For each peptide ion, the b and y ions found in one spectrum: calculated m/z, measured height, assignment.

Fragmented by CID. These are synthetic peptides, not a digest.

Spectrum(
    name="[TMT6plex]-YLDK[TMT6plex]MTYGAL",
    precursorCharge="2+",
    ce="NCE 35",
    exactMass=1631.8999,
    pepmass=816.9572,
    peaks={393.234: (9, "b1"), 506.318: (5, "b2"), 524.271: (2, "y5"), 555.325: (13, "b5 2+"), 605.849: (28, "b6 2+"), 620.844: (3, "y9 2+"), 621.345: (59, "b3"), 687.381: (42, "b7 2+"), 715.891: (74, "b8 2+"), 751.410: (100, "b9 2+"), 978.602: (3, "b4"), 1012.570: (46, "y7"), 1109.643: (5, "b5"), 1127.597: (9, "y8"), 1210.691: (2, "b6"), 1240.681: (9, "y9")}
)

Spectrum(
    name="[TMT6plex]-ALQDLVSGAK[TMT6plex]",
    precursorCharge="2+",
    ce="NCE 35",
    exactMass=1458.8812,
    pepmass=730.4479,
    peaks={301.207: (18, "b1"), 376.276: (17, "y1"), 414.291: (18, "b2"), 447.313: (7, "y2"), 504.334: (22, "y3"), 542.350: (18, "b3"), 591.366: (62, "y4"), 657.377: (100, "b4"), 690.435: (30, "y5"), 770.461: (33, "b5"), 803.519: (70, "y6"), 869.529: (37, "b6"), 918.546: (23, "y7"), 956.561: (12, "b7"), 1013.583: (5, "b8"), 1046.604: (17, "y8"), 1084.620: (12, "b9"), 1159.688: (16, "y9")}
)

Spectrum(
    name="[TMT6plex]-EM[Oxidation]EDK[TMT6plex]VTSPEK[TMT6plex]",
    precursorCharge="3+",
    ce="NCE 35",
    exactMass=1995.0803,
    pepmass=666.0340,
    peaks={376.276: (9, "y1"), 602.371: (18, "y3"), 603.826: (18, "b6 2+"), 623.892: (100, "y7 2+"), 681.406: (9, "y8 2+"), 689.403: (18, "y4"), 750.318: (18, "b4"), 790.451: (18, "y5"), 889.519: (27, "y6")}
)

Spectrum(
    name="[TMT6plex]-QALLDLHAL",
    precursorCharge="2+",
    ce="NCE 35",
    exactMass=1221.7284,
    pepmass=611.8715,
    peaks={340.198: (6, "y3"), 341.200: (1, "y6 2+"), 358.229: (1, "b1"), 429.266: (1, "b2"), 433.261: (11, "y8 2+"), 453.282: (20, "y4"), 510.806: (95, "b7 2+"), 542.350: (3, "b3"), 546.324: (100, "b8 2+"), 568.309: (2, "y5"), 655.434: (4, "b4"), 770.461: (55, "b5"), 865.514: (2, "y8"), 883.545: (45, "b6")}
)